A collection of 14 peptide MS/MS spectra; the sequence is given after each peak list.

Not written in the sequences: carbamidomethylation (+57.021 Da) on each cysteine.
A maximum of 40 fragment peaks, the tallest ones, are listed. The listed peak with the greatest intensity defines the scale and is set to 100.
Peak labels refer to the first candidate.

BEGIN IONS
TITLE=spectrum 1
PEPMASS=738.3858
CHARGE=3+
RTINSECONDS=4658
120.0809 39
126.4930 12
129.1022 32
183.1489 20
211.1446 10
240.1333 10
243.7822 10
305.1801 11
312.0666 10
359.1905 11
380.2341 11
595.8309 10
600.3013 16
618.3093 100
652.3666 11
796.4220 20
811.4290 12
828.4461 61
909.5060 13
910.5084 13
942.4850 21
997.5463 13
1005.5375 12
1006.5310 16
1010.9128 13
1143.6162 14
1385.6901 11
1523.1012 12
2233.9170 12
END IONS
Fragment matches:
305.1801,y3 +GTK
618.3093,y6 +PTD
828.4461,y8 +PL
942.4850,y9 +N
359.1905,b3 +KET
652.3666,b6 +PPV
796.4220,b8 +SG
909.5060,b9 +I
1143.6162,b11 +SF
1385.6901,b13 +QN
129.1022,y1-H2O
600.3013,y6-H2O
811.4290,y8-NH3
240.1333,b2-H2O
183.1489,PL-CO internal
211.1446,PL internal
120.0809,imm F
910.5084,b9 13C
Proposed sequence: KETPPVSGISFQNPLPTDGTK, 90%
Organism: Trichoplusia ni | Measured neutral mass: 2212.136 Da

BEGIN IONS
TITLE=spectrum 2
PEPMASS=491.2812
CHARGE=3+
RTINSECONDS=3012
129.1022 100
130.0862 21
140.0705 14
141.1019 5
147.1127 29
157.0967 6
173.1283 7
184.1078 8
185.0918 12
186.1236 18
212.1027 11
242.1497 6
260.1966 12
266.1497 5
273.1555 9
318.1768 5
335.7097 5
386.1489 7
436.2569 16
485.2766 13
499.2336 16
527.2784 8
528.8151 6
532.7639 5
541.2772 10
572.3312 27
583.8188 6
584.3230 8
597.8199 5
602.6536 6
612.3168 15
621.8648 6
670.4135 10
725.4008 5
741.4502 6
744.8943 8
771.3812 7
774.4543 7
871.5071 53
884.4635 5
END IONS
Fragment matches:
147.1127,y1 +K
260.1966,y2 +I
774.4543,y6
871.5071,y7 +P
436.2569,y7^2
528.8151,y9^2 +GK
572.3312,y10^2 +S
621.8648,y11^2 +V
129.1022,y1-H2O
130.0862,y1-NH3
212.1027,b2-H2O
541.2772,b10-H2O^2
597.8199,b11-H2O^2
485.2766,precursor-H2O^3
186.1236,GK internal
242.1497,QL internal
273.1555,SGK internal
386.1489,PCQ internal
499.2336,PCQL internal
612.3168,PCQLI internal
725.4008,PCQLII internal
Proposed sequence: QTVSGKPCQLIIK, 99%
Organism: Trichoplusia ni | Measured neutral mass: 1470.822 Da

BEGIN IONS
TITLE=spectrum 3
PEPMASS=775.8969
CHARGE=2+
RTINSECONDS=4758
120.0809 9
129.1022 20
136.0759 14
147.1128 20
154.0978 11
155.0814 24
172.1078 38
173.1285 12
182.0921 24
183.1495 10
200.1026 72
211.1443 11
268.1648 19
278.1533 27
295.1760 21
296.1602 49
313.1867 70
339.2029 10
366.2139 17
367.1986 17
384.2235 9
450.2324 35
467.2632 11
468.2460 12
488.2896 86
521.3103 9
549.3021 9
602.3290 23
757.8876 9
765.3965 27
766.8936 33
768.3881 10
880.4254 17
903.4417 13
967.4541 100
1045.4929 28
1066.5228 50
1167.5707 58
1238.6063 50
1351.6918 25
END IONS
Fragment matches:
147.1128,y1 +K
278.1533,y2 +M
488.2896,y4 +PL
602.3290,y5 +N
765.3965,y6 +Y
880.4254,y7 +D
967.4541,y8 +S
1066.5228,y9 +V
1167.5707,y10 +T
1238.6063,y11 +A
1351.6918,y12 +L
200.1026,b2 +QA
313.1867,b3 +L
384.2235,b4 +A
129.1022,y1-H2O
182.0921,b2-H2O
295.1760,b3-H2O
296.1602,b3-NH3
366.2139,b4-H2O
367.1986,b4-NH3
467.2632,b5-H2O
468.2460,b5-NH3
768.3881,b8-H2O
1045.4929,b10-H2O
172.1078,a2
766.8936,precursor-H2O^2
183.1495,PL-CO internal
211.1443,PL internal
136.0759,imm Y
Proposed sequence: QALATVSDYNPLMK, 99%
Organism: Trichoplusia ni | Measured neutral mass: 1549.779 Da

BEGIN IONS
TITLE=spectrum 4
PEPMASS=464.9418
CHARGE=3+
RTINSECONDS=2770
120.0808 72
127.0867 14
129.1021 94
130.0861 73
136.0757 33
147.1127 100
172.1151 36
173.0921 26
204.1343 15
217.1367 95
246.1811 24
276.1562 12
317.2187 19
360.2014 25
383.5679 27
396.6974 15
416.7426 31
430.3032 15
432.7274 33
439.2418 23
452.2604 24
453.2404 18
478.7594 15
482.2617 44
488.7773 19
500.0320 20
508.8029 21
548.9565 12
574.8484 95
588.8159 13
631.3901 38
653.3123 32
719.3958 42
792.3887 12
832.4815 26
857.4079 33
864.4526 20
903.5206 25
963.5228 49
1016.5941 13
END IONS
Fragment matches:
147.1127,y1 +K
246.1811,y2 +V
317.2187,y3 +A
430.3032,y4 +I
574.8484,y11^2
383.5679,y11^3
631.3901,y12^2 +L
864.4526,b8
432.7274,b8^2
963.5228,b9 +V
482.2617,b9^2
129.1021,y1-H2O
130.0861,y1-NH3
217.1367,a2
Proposed sequence: MLHRPSAAVIAVK, 99%
Organism: Trichoplusia ni | Measured neutral mass: 1391.804 Da

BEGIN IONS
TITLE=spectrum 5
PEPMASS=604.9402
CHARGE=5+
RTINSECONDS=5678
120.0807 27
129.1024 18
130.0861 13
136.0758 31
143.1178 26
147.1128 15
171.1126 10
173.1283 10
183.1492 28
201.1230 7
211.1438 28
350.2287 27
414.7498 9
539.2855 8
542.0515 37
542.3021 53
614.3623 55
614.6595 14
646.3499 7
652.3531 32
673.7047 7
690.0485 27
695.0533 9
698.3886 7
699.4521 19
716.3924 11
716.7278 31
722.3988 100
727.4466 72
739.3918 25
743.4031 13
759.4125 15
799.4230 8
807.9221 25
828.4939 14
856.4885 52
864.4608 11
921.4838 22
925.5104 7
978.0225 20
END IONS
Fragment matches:
147.1128,y1 +K
925.5104,y8
739.3918,y13^2
807.9221,y14^2 +H
864.4608,y15^2 +L
921.4838,y16^2 +N
614.6595,y16^3
978.0225,y17^2 +L
652.3531,y17^3
690.0485,y18^3 +L
722.3988,y19^3 +P
201.1230,b2 +SL
614.3623,b6
727.4466,b7 +L
856.4885,b8 +E
129.1024,y1-H2O
130.0861,y1-NH3
173.1283,a2
699.4521,a7
828.4939,a8
143.1178,IG-CO internal
171.1126,IG internal
183.1492,PL-CO internal
211.1438,PL internal
136.0758,imm Y
Proposed sequence: SLRSIGLEPLLNLHSQLSHTVRAYSTK, 90%
Organism: Trichoplusia ni | Measured neutral mass: 3019.665 Da

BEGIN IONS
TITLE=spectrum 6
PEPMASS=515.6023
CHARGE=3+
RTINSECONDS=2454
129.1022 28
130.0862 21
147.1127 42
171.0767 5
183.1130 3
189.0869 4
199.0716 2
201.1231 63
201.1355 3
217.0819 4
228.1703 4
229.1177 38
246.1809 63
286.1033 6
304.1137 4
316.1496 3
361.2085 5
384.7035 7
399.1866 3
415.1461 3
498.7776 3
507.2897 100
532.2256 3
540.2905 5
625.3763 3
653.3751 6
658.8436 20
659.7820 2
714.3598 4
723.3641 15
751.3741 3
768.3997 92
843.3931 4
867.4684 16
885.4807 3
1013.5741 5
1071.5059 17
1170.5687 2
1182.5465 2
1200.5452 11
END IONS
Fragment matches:
147.1127,y1 +K
246.1809,y2 +V
361.2085,y3 +D
1013.5741,y9
507.2897,y9^2
658.8436,y12^2 +STD
723.3641,y13^2 +E
229.1177,b2 +VE
316.1496,b3 +S
532.2256,b5 +TD
1071.5059,b10
129.1022,y1-H2O
130.0862,y1-NH3
228.1703,y2-H2O
498.7776,y9-NH3^2
714.3598,y13-H2O^2
399.1866,b4-H2O
201.1231,a2
171.0767,ST-H2O internal
189.0869,ST internal
199.0716,ES-H2O internal
217.0819,ES internal
286.1033,STD-H2O internal
304.1137,STD internal
540.2905,PRTNA internal
653.3751,PRTNAL internal
Proposed sequence: VESTDPRTNALDVK, 99%
Organism: Trichoplusia ni | Measured neutral mass: 1543.785 Da

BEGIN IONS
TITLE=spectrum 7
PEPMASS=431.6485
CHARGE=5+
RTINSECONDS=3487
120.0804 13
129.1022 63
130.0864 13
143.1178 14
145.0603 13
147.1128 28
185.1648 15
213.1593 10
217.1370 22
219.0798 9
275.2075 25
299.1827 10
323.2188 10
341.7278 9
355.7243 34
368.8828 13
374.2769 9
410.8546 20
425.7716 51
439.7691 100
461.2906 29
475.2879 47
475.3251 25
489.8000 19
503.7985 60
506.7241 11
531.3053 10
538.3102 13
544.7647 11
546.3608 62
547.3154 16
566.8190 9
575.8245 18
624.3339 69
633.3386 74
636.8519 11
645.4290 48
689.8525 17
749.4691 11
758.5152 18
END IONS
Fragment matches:
147.1128,y1 +K
275.2075,y2 +K
374.2769,y3 +V
475.3251,y4 +T
546.3608,y5 +A
645.4290,y6 +V
323.2188,y6^2
758.5152,y7 +I
531.3053,y10^2 +GDM
299.1827,b5^2
355.7243,b6^2 +L
439.7691,b8^2 +PA
475.2879,b9^2 +A
503.7985,b10^2 +G
547.3154,b11^2 +S
575.8245,b12^2 +G
633.3386,b13^2 +D
129.1022,y1-H2O
130.0864,y1-NH3
538.3102,b11-H2O^2
566.8190,b12-H2O^2
624.3339,b13-H2O^2
689.8525,b14-H2O^2
145.0603,GS internal
185.1648,IV-CO internal
213.1593,IV internal
Proposed sequence: GRLNRLPAAGSGDMIVATVKK, 99%
Organism: Trichoplusia ni | Measured neutral mass: 2153.206 Da

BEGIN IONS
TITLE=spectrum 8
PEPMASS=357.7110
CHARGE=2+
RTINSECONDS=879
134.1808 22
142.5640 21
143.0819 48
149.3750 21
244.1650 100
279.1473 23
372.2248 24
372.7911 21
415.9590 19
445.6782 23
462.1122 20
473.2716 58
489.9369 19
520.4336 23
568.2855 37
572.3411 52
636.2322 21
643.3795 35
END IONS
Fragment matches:
244.1650,y2 +PK
372.2248,y3 +Q
473.2716,y4 +T
572.3411,y5 +V
643.3795,y6 +A
143.0819,b2 +AA
Proposed sequence: AAVTQPK, 99%
Measured neutral mass: 713.407 Da

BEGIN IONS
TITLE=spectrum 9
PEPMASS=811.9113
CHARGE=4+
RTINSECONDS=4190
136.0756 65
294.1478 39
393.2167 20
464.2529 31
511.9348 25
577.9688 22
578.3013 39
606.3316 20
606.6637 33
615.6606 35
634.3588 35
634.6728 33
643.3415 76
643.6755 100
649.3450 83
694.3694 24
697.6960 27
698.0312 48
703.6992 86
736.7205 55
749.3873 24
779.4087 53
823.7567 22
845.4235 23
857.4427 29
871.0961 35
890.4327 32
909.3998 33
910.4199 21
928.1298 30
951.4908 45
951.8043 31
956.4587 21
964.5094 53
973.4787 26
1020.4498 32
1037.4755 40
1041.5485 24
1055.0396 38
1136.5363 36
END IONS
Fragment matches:
294.1478,y2 +M[Oxidation]K
393.2167,y3 +V
464.2529,y4 +A
634.3588,y6 +GL
749.3873,y7 +D
1037.4755,y9 +QC
1136.5363,y10 +V
511.9348,b14^3
577.9688,b16^3 +PT
615.6606,b17^3 +I
649.3450,b18^3 +T
1055.0396,b19^2 +Y
703.6992,b19^3
736.7205,b20^3 +V
779.4087,b21^3 +Q
871.0961,b23^3 +CD
845.4235,y8-CH4SO
973.4787,y9-CH4SO
1020.4498,y9-NH3
643.3415,b12-H2O^2
694.3694,b13-NH3^2
857.4427,b16-H2O^2
964.5094,b18-H2O^2
136.0756,imm Y
578.3013,b16^3 13C
Proposed sequence: [Acetyl]-ANRGGPARRVPETEPTITYVQCDGLAVM[Oxidation]K, 90%
Organism: Trichoplusia ni | Measured neutral mass: 3243.616 Da

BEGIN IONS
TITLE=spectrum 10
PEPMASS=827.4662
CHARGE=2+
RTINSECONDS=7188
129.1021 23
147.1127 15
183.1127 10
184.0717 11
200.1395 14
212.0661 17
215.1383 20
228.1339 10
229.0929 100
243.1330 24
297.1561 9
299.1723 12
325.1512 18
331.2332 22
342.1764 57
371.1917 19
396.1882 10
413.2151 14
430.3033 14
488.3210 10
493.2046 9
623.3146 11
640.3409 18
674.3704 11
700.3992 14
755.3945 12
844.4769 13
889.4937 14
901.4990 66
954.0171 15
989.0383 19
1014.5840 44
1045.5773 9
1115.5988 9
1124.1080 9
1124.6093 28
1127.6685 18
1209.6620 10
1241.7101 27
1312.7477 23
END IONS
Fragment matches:
147.1127,y1 +K
331.2332,y3 +AL
430.3033,y4 +V
674.3704,y6 +ED
844.4769,y8 +GI
901.4990,y9 +G
1014.5840,y10 +L
1127.6685,y11 +L
1241.7101,y12 +N
1312.7477,y13 +A
229.0929,b2 +NN
342.1764,b3 +L
413.2151,b4 +A
640.3409,b6 +NL
129.1021,y1-H2O
212.0661,b2-NH3
325.1512,b3-NH3
396.1882,b4-NH3
623.3146,b6-NH3
200.1395,NL-CO internal
215.1383,IE-CO internal
228.1339,NL internal
243.1330,IE internal
299.1723,NLA internal
Proposed sequence: NNLANLLGGIEDVALK, 99%
Organism: Trichoplusia ni | Measured neutral mass: 1652.918 Da

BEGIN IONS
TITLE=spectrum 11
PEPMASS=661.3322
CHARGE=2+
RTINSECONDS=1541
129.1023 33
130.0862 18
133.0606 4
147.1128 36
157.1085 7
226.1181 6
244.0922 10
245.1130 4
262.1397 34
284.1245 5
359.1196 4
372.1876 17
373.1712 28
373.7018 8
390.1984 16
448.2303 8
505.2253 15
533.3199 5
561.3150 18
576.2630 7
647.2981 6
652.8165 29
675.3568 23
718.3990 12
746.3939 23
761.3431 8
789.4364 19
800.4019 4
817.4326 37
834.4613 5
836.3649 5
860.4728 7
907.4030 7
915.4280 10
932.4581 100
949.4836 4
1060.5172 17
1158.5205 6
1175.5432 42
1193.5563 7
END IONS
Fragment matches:
147.1128,y1 +K
262.1397,y2 +D
390.1984,y3 +Q
505.2253,y4 +D
576.2630,y5 +A
647.2981,y6 +A
761.3431,y7 +N
448.2303,b3 +RQY
561.3150,b4 +L
675.3568,b5 +N
746.3939,b6 +A
373.7018,b6^2
817.4326,b7 +A
932.4581,b8 +D
1060.5172,b9 +Q
1175.5432,b10 +D
129.1023,y1-H2O
130.0862,y1-NH3
245.1130,y2-NH3
372.1876,y3-H2O
373.1712,y3-NH3
800.4019,b7-NH3
915.4280,b8-NH3
1158.5205,b10-NH3
533.3199,a4
718.3990,a6
789.4364,a7
652.8165,precursor-NH3^2
244.0922,DQ internal
359.1196,DQD internal
Proposed sequence: RQYLNAADQDK, 90%
Organism: Trichoplusia ni | Measured neutral mass: 1320.650 Da

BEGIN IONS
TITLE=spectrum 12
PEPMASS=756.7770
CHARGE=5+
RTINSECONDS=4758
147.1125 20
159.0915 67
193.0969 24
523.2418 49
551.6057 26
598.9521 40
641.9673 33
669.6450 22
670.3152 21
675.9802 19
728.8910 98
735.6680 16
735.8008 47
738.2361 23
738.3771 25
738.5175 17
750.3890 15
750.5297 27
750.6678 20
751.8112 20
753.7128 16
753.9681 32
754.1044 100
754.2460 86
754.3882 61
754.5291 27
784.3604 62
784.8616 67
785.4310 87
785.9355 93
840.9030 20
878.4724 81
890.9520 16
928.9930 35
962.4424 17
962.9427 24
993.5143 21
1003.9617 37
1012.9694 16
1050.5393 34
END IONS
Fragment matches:
147.1125,y1 +K
728.8910,y13^2
785.4310,y14^2 +I
878.4724,y15^2 +W
928.9930,y16^2 +T
993.5143,y17^2 +E
1050.5393,y18^2 +N
784.3604,b13^2
523.2418,b13^3
840.9030,b14^2 +I
598.9521,b15^3 +N
962.4424,b16^2 +E
641.9673,b16^3
1012.9694,b17^2 +T
1003.9617,b17-H2O^2
193.0969,a2
159.0915,imm W
784.8616,b13^2 13C
785.9355,y14^2 13C
962.9427,b16^2 13C
Proposed sequence: GYDLHHHLRDAHDINETWIAERTEQTLNGPLK, 90%
Organism: Trichoplusia ni | Measured neutral mass: 3778.849 Da

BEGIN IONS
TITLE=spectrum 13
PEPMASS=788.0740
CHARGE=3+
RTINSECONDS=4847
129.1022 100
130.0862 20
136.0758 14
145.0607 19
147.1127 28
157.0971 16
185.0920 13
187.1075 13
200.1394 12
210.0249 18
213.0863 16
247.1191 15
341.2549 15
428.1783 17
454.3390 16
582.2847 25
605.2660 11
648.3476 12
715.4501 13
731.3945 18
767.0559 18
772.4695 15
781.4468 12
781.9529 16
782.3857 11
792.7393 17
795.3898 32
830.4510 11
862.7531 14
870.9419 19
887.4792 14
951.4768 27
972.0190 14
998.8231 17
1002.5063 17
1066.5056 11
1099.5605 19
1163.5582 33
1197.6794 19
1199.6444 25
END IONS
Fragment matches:
147.1127,y1 +K
795.3898,y7
951.4768,y9 +GV
1066.5056,y10 +D
1163.5582,y11 +P
582.2847,y11^2
341.2549,b3 +KLV
454.3390,b4 +I
715.4501,b6 +NF
772.4695,b7 +G
1199.6444,b11
129.1022,y1-H2O
130.0862,y1-NH3
731.3945,y7-CH4SO
887.4792,y9-CH4SO
1002.5063,y10-CH4SO
1099.5605,y11-CH4SO
782.3857,precursor-NH3^3
428.1783,PSQD internal
Proposed sequence: KLVINFGPSQDPDGVTM[Oxidation]VDSVK, 90%
Organism: Trichoplusia ni | Measured neutral mass: 2361.200 Da

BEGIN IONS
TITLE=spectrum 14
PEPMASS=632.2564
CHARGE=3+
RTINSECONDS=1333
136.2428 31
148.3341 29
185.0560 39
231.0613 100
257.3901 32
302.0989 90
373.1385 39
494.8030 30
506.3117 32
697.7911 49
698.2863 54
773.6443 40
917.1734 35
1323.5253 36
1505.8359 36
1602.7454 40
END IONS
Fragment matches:
1323.5253,y11
697.7911,y12^2 +A
231.0613,b2 +DD
302.0989,b3 +A
373.1385,b4 +A
698.2863,y12^2 13C
Proposed sequence: DDAAQADCAECHTTTTK, 90%
Organism: Trichoplusia ni | Measured neutral mass: 1893.747 Da

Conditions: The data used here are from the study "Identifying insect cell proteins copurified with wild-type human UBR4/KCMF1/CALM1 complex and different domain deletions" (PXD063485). Organism: Trichoplusia ni. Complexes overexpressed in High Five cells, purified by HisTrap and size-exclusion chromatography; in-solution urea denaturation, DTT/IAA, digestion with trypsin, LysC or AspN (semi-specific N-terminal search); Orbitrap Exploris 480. Sample details: strain: High Five cells; material: purified recombinant human UBR4/KCMF1/CALM1 complex with copurified insect proteins; extract: HisTrap affinity and size-exclusion purification. Protein cleavage by trypsin. The peptide ions were fragmented by HCD; the mass spectrometer was Orbitrap Exploris 480.